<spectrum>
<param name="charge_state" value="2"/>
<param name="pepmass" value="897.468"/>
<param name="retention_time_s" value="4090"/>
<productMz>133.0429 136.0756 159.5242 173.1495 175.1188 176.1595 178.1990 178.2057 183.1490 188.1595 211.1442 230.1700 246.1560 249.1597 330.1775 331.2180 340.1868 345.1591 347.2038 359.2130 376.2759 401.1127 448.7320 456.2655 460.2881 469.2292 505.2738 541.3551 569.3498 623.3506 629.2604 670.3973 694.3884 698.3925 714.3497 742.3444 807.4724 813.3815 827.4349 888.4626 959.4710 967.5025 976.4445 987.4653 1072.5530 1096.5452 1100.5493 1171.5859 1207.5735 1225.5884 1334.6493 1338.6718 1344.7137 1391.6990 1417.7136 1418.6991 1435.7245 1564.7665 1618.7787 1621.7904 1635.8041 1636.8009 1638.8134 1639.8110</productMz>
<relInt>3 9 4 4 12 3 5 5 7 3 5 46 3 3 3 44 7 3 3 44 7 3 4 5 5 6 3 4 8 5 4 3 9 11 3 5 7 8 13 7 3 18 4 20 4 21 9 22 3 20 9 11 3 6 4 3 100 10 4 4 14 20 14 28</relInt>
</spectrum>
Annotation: y1 at 175.1188, y2 at 246.1560, y3 at 347.2038, y4 at 460.2881, y5 at 623.3506, y6 at 694.3884, y7 at 807.4724, y8 at 967.5025, y9 at 1096.5452, y10 at 1225.5884, y11 at 1338.6718, y12 at 1435.7245, b1 at 359.2130, b2 at 456.2655, b3 at 569.3498, b4 at 698.3925, b5 at 827.4349, b6 at 987.4653, b7 at 1100.5493, b8 at 1171.5859, b9 at 1334.6493, y3-NH3 at 330.1775, y10-H2O at 1207.5735, y12-H2O at 1417.7136, y12-NH3 at 1418.6991, a1 at 331.2180, a3 at 541.3551, a4 at 670.3973, a6 at 959.4710, a7 at 1072.5530, p-H2O²⁺ at 888.4626, int(PL-CO) at 183.1490, int(PL) at 211.1442, int(PLE) at 340.1868, int(C[Carbamidomethyl]LA) at 345.1591, int(PLEE) at 469.2292, int(PLEEC[Carbamidomethyl]) at 629.2604, int(PLEEC[Carbamidomethyl]L) at 742.3444, immonium C(cam) at 133.0429, immonium Y at 136.0756, tag ion at 230.1700
Best hit: [TMT6plex]-EPLEEC[Carbamidomethyl]LAYLTAR (secure)
Formula: C76[13C]4H129N18[15N]O25S
Monoisotopic mass: 1792.9232 Da
Backbone bonds with an ion: 12 of 12
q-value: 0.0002
Taxon: Mus musculus
Order not fixed by the main ion series: none

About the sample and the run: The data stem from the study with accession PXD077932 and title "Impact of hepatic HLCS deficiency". The sample under study is from Mus musculus. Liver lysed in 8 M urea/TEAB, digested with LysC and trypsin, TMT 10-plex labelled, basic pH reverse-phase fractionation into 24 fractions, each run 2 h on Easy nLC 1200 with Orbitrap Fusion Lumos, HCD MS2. Conditions of this sample: run type: fraction series; material: liver; genotype: Hlcs floxed; time: 24 h fasted; tmt mix: eGFP-injected control and iCre-injected Hlcs liver knockout; fraction: 13. Proteins were cut into peptides with trypsin. Instrument: Orbitrap Fusion Lumos; fragmentation: HCD.